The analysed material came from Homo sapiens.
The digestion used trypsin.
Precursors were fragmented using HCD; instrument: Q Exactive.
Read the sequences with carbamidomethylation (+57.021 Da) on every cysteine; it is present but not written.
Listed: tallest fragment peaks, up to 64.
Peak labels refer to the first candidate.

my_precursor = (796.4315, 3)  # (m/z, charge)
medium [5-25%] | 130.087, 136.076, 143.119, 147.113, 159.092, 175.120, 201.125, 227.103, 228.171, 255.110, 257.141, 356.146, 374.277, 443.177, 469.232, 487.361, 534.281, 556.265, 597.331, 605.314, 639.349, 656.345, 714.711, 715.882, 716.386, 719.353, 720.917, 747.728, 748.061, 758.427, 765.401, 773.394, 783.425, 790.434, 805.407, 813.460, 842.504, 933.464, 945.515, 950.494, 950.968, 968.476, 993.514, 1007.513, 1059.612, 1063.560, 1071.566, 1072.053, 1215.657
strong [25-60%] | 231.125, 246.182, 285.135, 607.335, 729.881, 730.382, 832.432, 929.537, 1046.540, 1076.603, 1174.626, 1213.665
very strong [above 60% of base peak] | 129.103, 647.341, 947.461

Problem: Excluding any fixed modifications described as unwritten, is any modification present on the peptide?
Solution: No, none to report.

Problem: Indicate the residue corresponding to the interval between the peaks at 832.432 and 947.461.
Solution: gap=115.029; residue=aspartate (D); residue mass=115.027

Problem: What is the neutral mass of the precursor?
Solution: 2386.273 Da, calculated as (m/z − 1.00728) × 3.

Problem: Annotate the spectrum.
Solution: 129.10 y1-H2O | 130.09 y1-NH3 | 147.11 y1 | 227.10 internal PE | 228.17 y2-H2O | 246.18 y2 | 255.11 b2-NH3 | 257.14 internal HF-CO | 285.14 internal HF | 356.15 internal PEE | 374.28 y3 | 443.18 internal SPEE | 469.23 internal PEEL | 487.36 y4 | 597.33 internal PEELK | 605.31 b5 | 607.34 y10++ | 647.34 b11-H2O++ | 656.35 b11++ | 719.35 b6 | 720.92 y12++ | 729.88 b12++ | 730.38 b12++ 13C | 773.39 b13++ | 790.43 precursor-H2O+++ | 832.43 b7 | 842.50 y7 | 929.54 y8 | 947.46 b8 | 950.97 b16++ | 1007.51 b17++ | 1046.54 b9 | 1071.57 b18++ | 1076.60 y9 | 1174.63 b10 | 1213.67 y10

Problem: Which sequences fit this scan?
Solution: DRFSVNLDVKHFSPEELKVK, probability 99%

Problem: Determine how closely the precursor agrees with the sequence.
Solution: Error in ppm: +3.4 (calculated m/z 796.4288).